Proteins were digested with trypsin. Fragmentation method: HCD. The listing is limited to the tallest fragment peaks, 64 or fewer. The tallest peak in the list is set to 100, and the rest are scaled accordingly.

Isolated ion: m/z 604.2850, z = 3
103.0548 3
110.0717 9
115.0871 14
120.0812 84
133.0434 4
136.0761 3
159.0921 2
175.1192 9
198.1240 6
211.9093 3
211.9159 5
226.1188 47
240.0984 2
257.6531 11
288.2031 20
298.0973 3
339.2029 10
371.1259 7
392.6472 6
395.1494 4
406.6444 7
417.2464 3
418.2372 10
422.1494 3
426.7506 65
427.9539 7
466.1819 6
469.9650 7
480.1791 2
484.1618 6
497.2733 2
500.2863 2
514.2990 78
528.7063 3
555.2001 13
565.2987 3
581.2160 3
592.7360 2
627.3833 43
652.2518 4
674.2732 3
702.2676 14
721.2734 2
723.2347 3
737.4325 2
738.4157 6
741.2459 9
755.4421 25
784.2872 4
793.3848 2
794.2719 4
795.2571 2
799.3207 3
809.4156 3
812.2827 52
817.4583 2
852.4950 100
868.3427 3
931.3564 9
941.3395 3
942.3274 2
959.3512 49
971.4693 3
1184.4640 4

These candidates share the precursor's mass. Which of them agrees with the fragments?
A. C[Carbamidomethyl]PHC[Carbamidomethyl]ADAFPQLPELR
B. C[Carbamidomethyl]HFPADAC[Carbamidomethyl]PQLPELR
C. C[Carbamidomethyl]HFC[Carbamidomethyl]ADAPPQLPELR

A
Matched b and y ions by option: 20 for A, 16 for B and 15 for C.

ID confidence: very strong
Peaks accounted for:
175.1192	y1
288.2031	y2
417.2464	y3
514.2990	y4
257.6531	y4++
627.3833	y5
755.4421	y6
852.4950	y7
426.7506	y7++
500.2863	y8++
395.1494	b3
741.2459	b6
371.1259	b6++
812.2827	b7
406.6444	b7++
959.3512	b8
480.1791	b8++
528.7063	b9++
1184.4640	b10
592.7360	b10++
497.2733	y4-NH3
737.4325	y6-H2O
738.4157	y6-NH3
418.2372	y7-NH3++
723.2347	b6-H2O
794.2719	b7-H2O
941.3395	b8-H2O
133.0434	a1
784.2872	a7
931.3564	a8
198.1240	PQ-CO internal
226.1188	PQ internal
298.0973	HC[Carbamidomethyl] internal
339.2029	PQL internal
484.1618	HC[Carbamidomethyl]AD internal
565.2987	PQLPE internal
581.2160	PHC[Carbamidomethyl]AD internal
652.2518	PHC[Carbamidomethyl]ADA internal
110.0717	imm. H
120.0812	imm. F